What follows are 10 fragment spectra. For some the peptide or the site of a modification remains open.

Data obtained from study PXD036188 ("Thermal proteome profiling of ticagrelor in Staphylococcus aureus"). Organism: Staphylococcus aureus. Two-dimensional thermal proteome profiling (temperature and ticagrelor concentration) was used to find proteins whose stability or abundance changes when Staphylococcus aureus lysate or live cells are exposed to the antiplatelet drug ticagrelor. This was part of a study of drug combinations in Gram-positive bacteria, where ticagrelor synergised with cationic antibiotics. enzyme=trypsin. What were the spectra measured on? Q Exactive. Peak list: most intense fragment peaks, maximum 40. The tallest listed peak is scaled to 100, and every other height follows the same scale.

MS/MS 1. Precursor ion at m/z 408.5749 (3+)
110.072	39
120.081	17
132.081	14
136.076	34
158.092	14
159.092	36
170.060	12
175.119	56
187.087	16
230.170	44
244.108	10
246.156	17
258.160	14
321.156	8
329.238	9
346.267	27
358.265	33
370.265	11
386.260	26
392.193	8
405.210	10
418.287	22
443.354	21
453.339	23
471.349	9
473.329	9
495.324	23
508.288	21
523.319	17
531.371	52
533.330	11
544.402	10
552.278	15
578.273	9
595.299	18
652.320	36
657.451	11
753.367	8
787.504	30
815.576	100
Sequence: [TMT6plex]-KLTGWYAR - probable, 90%
Intensity explained: 42%
Peak annotations: 175.12 y1+, 230.17 intact tag, 652.32 y5+, 159.09 imm. W, 136.08 imm. Y, 358.27 b1+, 453.34 b2-H2O+, 443.35 a2+, 595.30 y4+, 246.16 y2+, 158.09 y1-NH3+, 544.40 a3+, 471.35 b2+, 578.27 y4-NH3+, 392.19 y3-NH3+, 753.37 y6+

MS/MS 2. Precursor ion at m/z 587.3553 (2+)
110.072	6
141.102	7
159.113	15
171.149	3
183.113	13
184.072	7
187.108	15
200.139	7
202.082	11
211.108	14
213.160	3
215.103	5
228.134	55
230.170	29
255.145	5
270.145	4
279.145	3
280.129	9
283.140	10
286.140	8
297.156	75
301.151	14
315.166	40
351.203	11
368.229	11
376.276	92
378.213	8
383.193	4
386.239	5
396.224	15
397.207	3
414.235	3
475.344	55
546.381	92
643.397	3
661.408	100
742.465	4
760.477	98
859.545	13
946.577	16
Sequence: LNSVVDAVK[TMT6plex] - confident, 99%
Intensity explained: 90%
From protein: UPF0478 protein SAV1739 (SAV1739, Q99TC5)
Peak annotations: 661.41 y4+, 760.48 y5+, 376.28 y1+, 546.38 y3+, 297.16 b3-H2O+, 228.13 b2+, 475.34 y2+, 315.17 b3+, 230.17 intact tag, 946.58 y7+, 187.11 internal SV, 159.11 internal SV-CO, 396.22 b4-H2O+, 211.11 b2-NH3+, 301.15 internal NSV, 859.55 y6+, 202.08 internal NS, 283.14 internal NSV-H2O, 286.14 internal VDA, 200.14 a2+, 184.07 internal NS-H2O, 215.10 internal VD, 386.24 a4+, 742.47 y5-H2O+, 643.40 y4-H2O+, 414.24 b4+, 397.21 b4-NH3+

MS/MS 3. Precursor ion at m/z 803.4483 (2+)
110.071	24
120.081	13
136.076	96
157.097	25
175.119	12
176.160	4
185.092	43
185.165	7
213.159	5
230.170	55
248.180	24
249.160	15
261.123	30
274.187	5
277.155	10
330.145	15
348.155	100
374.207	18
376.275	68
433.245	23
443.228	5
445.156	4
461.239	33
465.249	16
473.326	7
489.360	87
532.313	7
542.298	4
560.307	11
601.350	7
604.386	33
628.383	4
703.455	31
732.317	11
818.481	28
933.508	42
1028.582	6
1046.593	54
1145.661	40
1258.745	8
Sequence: SPYIVLDDVDIK[TMT6plex] - confident, 99%
Intensity explained: 88%
From protein: Putative aldehyde dehydrogenase (SAV2122, Q99SD6)
Peak annotations: 348.16 b3+, 136.08 imm. Y, 489.36 y2+, 376.28 y1+, 230.17 intact tag, 1046.59 y7+, 185.09 b2+, 933.51 y6+, 1145.66 y8+, 461.24 b4+, 604.39 y3+, 703.46 y4+, 261.12 internal PY, 818.48 y5+, 157.10 a2+, 433.25 a4+, 374.21 internal PYI, 330.15 b3-H2O+, 249.16 internal YI-CO, 560.31 b5+, 277.16 internal YI, 1258.75 y9+, 185.17 internal IV-CO, 532.31 a5+, 1028.58 y7-H2O+, 213.16 internal IV, 443.23 b4-H2O+, 542.30 b5-H2O+, 445.16 internal DDVD

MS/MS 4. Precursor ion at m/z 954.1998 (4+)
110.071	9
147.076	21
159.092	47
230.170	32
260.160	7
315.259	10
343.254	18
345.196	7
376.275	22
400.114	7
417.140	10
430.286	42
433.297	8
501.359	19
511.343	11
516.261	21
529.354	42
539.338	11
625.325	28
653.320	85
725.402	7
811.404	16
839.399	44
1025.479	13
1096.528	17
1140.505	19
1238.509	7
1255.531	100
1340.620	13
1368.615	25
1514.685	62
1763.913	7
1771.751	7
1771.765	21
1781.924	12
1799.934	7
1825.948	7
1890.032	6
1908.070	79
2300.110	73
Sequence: [TMT6plex]-LDDASLAC[Carbamidomethyl]ELLMTDDEEEAAFLAEQVEHFNR isolated at M+3 - possible, 40%; or another sequence or form - possible, 60%
Peak annotations: 430.29 a2+, 230.17 intact tag, 1368.62 y23++, 343.25 b1+, 315.26 a1+, 110.07 imm. H

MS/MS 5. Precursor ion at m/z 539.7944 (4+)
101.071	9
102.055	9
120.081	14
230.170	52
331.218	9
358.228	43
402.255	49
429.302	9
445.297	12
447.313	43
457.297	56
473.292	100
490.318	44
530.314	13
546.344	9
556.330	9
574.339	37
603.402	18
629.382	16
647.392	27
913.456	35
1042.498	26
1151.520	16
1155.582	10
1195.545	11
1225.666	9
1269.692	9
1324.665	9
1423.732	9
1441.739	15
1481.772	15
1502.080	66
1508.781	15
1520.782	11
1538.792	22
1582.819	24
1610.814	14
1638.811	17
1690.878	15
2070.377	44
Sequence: [TMT6plex]-TAATPSEIGSTLIEAAK[TMT6plex] plus a calcium ion in place of two protons (+37.947 Da), site not determined - possible, 40%; or another sequence or form - possible, 60%
Peak annotations: 473.29 b3+, 230.17 intact tag, 402.26 b2+, 447.31 y2+, 574.34 b4+, 1582.82 y13+, 1638.81 b14+, 1610.81 a14+, 445.30 a3+, 1269.69 y10+, 102.06 imm. E, 331.22 b1+, 546.34 a4+, 429.30 y2-H2O+, 556.33 b4-H2O+

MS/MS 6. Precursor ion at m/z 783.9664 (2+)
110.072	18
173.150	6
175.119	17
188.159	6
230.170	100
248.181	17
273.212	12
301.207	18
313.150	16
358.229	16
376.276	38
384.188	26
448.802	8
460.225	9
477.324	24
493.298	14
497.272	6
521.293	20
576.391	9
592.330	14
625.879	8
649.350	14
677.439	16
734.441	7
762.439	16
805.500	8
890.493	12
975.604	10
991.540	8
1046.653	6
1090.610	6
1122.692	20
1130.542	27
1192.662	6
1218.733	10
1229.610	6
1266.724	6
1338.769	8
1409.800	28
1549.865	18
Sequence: [TMT6plex]-AGYAGLQTVTK[TMT6plex] - confident, 99%
Intensity explained: 58%
From protein: Type II NADH:quinone oxidoreductase (SAV0941, Q99VE0)
Cleavage: one end was not made by the enzyme
Peak annotations: 230.17 intact tag, 376.28 y1+, 477.32 y2+, 521.29 b3+, 301.21 b1+, 358.23 b2+, 677.44 y4+, 762.44 b6+, 592.33 b4+, 649.35 b5+, 493.30 a3+, 890.49 b7+, 273.21 a1+, 975.60 y7+, 576.39 y3+, 991.54 b8+, 805.50 y5+, 734.44 a6+, 1090.61 b9+, 1266.72 y10+

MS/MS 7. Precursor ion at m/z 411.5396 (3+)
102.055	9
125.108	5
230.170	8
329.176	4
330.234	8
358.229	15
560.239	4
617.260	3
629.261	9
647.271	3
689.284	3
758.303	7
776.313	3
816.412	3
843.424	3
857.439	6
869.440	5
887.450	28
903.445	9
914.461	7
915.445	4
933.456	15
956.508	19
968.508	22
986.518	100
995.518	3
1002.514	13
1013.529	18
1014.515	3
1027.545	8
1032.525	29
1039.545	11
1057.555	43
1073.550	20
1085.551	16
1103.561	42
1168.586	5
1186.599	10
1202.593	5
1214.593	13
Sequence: none found

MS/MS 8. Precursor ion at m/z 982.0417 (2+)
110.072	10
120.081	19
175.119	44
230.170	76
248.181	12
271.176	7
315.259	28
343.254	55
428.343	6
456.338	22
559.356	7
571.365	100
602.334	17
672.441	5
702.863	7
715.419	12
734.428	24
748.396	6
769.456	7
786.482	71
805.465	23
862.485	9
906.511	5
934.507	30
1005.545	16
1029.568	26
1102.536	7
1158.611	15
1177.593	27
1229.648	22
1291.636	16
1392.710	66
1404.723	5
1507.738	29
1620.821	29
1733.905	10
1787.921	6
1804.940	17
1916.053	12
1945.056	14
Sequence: [TMT6plex]-LLDYAEAGDNIGTLLR - likely, 75%; or another sequence or form - unlikely, 25%
Peak annotations: 571.37 b3+, 230.17 intact tag, 786.48 y7+, 1392.71 y13+, 343.25 b1+, 175.12 y1+, 934.51 b6+, 1620.82 y15+, 1507.74 y14+, 315.26 a1+, 1177.59 b9+, 1029.57 y10+, 734.43 b4+, 805.47 b5+, 456.34 b2+, 1229.65 y12+, 1291.64 b10+, 1005.55 b7+, 1158.61 y11+, 769.46 y7-NH3+, 271.18 y2-NH3+, 559.36 y5+, 428.34 a2+, 906.51 a6+, 1404.72 b11+, 672.44 y6+

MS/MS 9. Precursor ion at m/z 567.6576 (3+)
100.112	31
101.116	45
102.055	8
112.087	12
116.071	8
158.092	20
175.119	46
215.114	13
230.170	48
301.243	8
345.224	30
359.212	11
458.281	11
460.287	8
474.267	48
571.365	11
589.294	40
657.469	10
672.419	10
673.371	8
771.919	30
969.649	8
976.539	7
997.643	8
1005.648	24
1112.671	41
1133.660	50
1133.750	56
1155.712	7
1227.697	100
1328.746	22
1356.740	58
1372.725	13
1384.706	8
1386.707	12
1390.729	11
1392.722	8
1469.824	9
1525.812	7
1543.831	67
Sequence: [TMT6plex]-VK[TMT6plex]D[Dehydrated]LTDDELGR - possible, 45%; or [TMT6plex]-VK[TMT6plex]DLTD[Dehydrated]DELGR - possible, 40%; or another sequence or form - unlikely, 15%
From protein: Small ribosomal subunit protein uS13 (rpsM, P66387)
Peak annotations (first sequence): 1227.70 b7+, 1356.74 b8+, 474.27 y4+, 230.17 intact tag, 175.12 y1+, 1112.67 b6+, 589.29 y5+, 345.22 y3+, 1328.75 a8+, 158.09 y1-NH3+, 1372.73 y10+, 215.11 y2-NH3+, 112.09 imm. R-NH3, 1469.82 b9+, 301.24 a1+, 969.65 a5+, 997.64 b5+, 102.06 imm. E

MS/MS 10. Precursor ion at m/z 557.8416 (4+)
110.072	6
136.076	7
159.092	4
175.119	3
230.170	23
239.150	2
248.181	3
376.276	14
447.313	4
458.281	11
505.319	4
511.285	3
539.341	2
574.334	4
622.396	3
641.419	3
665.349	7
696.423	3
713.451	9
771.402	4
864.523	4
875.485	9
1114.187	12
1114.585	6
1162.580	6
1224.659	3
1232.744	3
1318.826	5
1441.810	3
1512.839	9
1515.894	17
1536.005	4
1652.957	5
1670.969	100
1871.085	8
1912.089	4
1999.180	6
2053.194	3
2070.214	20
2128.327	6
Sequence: [TMT6plex]-K[Succinyl]VRPSVK[TMT6plex]PIC[Carbamidomethyl]EK[TMT6plex] - probable, 90%
Intensity explained: 30%
From protein: Large ribosomal subunit protein bL36 (rpmJ, P66298)
Peak annotations: 230.17 intact tag, 1515.89 y9+, 376.28 y1+, 458.28 b1+, 875.49 y5+, 713.45 b3+, 665.35 y3+, 505.32 y2+, 1232.74 y6+, 696.42 b3-NH3+, 641.42 internal PSVK[TMT6plex], 539.34 b2-H2O+